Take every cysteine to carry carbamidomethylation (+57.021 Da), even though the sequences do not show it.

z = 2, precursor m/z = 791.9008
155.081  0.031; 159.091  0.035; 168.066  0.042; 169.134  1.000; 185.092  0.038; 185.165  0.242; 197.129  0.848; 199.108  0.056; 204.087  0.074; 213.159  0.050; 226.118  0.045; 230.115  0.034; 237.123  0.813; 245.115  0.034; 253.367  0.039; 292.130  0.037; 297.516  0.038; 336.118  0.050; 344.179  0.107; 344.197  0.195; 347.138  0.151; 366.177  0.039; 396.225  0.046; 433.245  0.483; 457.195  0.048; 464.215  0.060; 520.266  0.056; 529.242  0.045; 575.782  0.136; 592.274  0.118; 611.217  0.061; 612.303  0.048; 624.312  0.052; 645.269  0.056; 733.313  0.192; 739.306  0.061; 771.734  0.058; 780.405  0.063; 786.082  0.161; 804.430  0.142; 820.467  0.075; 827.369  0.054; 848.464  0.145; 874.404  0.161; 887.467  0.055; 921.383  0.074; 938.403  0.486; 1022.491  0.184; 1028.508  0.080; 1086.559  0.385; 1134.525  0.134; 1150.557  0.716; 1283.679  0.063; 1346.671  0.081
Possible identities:
- LVKDGYQM[+15.9949]AQPVFA, probability 0.90
Molecular formula: C72H111N17O21S
Precursor mass error: +0.6 ppm
Explained intensity: 45%
Cleavages seen: 6 of 13
Protein: Macrophage colony-stimulating factor 1 receptor (Csf1r, P09581)
Protein positions: 866-879
Organism: Mus musculus
Precursor neutral mass: 1581.787 Da
What each peak is: 185.165: a2, 213.159: b2, 237.123: y2, 336.118: internal-DGY, 344.197: internal-PVF, 347.138: internal-QM[+15.9949]A, 396.225: internal-AQPV, 433.245: y4, 464.215: internal-KDGY, 575.782: b10 2+, 624.312: b11 2+, 804.430: b7, 887.467: b8-CH4SO, 1022.491: b9, 1086.559: b10-CH4SO, 1150.557: b10, 1346.671: b12

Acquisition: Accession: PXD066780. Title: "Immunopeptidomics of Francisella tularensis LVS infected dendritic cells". No protease was used to prepare these peptides. Data were collected on Q Exactive.